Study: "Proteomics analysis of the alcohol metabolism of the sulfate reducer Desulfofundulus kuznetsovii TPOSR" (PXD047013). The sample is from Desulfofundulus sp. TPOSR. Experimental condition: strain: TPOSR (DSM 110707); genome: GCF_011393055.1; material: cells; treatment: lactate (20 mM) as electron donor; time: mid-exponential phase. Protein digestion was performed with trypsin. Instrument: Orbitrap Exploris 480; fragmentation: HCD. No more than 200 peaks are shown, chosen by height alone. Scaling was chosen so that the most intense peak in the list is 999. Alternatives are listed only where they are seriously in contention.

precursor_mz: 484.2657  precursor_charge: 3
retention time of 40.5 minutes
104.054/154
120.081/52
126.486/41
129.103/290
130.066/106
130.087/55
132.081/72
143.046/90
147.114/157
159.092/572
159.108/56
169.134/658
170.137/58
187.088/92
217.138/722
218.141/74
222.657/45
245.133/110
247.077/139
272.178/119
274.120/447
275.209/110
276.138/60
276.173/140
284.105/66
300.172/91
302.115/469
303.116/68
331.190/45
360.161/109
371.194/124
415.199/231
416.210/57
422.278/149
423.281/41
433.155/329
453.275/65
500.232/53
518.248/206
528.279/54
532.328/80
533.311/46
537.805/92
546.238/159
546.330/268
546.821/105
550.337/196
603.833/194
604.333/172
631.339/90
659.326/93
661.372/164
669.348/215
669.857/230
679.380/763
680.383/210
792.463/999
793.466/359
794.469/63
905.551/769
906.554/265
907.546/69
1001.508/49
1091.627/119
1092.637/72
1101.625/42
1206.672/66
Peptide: IMDWLIEQFKK - 99%
Mods: none
Elemental formula: C69H107N15O17S
Precursor error: +4.3 ppm
Explained intensity: 81%
Bonds covered: 10 of 10
Protein: Chaperone protein DnaK (dnaK, A0A1M6AB49)
Measured neutral mass: 1449.775 Da
Stretches of unproven order: none
What each peak is: 792.463 y6+, 905.551 y7+, 679.380 y5+, 217.138 a2+, 159.092 imm(W), 302.115 internal-DW, 274.120 internal-DW-CO, 793.466 y6+ 13C, 433.155 internal-MDW, 129.103 y1-H2O+, 906.554 y7+ 13C, 415.199 internal-DWL, 669.348 y10++, 680.383 y5+ 13C, 518.248 a4+, 550.337 y4+, 603.833 y9++, 604.333 y9++ 13C, 661.372 y5-H2O+, 546.238 b4+, 147.114 y1+, 104.054 imm(M), 422.278 y3+, 276.173 internal-FK, 247.077 internal-MD, 371.194 internal-IEQ, 1091.627 y8+, 272.178 internal-WL-CO, 275.209 y2+, 245.133 b2+, 360.161 b3+, 659.326 b5+, 537.805 y8-NH3++, 300.172 internal-WL, 532.328 y4-H2O+, 218.141 a2+ 13C, 1092.637 y8+ 13C, 303.116 internal-DW 13C, 453.275 y7++, 794.469 y6+ 13C2, 276.138 internal-QF, 130.087 y1-NH3+, 120.081 imm(F), 533.311 y4-NH3+, 331.190 y5-H2O++, 423.281 y3+ 13C